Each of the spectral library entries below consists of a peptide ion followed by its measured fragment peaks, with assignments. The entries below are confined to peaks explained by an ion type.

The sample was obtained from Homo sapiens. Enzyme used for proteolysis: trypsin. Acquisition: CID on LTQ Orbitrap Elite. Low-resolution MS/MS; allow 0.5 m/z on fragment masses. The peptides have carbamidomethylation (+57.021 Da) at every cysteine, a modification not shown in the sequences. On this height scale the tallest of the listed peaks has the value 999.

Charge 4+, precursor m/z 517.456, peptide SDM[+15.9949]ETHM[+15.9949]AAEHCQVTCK
(175.18,54) (a2)
(461.20,47) (b4-H2O)
(573.51,127) (y14³⁺)
(622.43,999) (y15³⁺)
(660.83,176) (y16³⁺)
(676.01,101) (y11²⁺)
(795.37,54) (y6)
Confidence: 95%